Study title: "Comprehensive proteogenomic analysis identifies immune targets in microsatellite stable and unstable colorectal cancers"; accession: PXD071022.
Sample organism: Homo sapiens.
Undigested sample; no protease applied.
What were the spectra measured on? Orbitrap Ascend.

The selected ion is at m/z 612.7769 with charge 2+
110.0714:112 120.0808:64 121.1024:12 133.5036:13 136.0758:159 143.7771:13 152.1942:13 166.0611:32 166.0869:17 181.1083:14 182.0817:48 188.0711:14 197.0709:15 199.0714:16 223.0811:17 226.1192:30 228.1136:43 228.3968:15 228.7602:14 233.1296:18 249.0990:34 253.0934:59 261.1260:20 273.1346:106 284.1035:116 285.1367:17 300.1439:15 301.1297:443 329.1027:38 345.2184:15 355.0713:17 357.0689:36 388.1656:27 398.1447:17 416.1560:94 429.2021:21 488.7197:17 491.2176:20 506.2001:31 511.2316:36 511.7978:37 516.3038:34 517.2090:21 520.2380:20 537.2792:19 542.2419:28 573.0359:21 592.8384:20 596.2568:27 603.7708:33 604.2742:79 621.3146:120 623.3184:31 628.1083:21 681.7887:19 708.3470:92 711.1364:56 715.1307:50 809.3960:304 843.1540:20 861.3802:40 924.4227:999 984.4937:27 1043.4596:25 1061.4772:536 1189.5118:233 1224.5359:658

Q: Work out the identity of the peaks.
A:
mz,ion
621.31,y4
708.35,y5 +S
809.40,y6 +T
924.42,y7 +D
1061.48,y8 +H
301.13,b2 +YH
416.16,b3 +D
517.21,b4 +T
398.14,b3-H2O
273.13,a2
388.17,a3
603.77,prec-H2O++
1224.54,prec
233.13,int. PY-CO
253.09,int. HD
261.13,int. PY
110.07,imm. H
136.08,imm. Y

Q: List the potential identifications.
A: YHDTSPYRW
Posterior probability: 0.99

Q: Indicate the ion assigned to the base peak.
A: m/z 924.4227, ion y7, the last 7 residues (DTSPYRW), charge 1+.

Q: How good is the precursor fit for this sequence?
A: The calculated value is m/z 612.7753, and the resulting error is +2.7 ppm.

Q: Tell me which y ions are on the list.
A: y4, y5, y6, y7 and y8.